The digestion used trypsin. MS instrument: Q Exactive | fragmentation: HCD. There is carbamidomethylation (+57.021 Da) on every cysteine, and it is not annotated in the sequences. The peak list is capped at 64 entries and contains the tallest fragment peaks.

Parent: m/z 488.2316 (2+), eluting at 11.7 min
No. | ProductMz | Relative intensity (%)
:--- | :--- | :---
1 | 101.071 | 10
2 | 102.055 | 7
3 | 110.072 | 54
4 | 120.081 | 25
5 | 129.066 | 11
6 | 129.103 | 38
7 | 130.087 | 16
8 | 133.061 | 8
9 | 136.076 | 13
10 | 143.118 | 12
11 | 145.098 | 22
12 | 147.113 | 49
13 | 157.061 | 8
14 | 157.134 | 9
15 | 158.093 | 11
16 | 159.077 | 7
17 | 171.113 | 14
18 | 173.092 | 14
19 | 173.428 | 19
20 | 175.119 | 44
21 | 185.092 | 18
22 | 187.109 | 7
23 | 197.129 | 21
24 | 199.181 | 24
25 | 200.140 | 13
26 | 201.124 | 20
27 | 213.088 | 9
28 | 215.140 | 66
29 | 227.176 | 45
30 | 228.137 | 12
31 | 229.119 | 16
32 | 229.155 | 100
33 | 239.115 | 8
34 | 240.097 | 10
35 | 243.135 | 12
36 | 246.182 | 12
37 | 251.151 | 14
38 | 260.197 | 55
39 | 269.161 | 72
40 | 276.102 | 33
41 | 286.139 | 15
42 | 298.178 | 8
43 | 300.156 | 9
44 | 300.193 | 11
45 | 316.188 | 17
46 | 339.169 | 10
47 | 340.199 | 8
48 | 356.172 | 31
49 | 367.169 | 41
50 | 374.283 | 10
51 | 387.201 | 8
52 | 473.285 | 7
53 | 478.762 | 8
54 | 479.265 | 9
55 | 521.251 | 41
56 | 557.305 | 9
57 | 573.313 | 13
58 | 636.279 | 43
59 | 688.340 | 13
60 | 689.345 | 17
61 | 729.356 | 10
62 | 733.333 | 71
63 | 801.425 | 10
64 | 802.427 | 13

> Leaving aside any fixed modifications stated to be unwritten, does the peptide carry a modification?
No, none.

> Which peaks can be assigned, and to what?
y6 733.333, a2 215.140, y1 175.119, y5 636.279, y4 521.251, y6^2 367.169, b2 243.135, y1-NH3 158.093, a1 102.055

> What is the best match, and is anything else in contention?
EIPDCVSR
Confidence in the match: 95%

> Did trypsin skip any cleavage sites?
Missed sites: 0.

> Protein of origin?
2-hydroxyacyl-CoA lyase (HACL, Q9LF46), residues 144 to 151; number of other genes with the same peptide: 1.

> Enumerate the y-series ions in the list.
y1, y4, y5 and y6.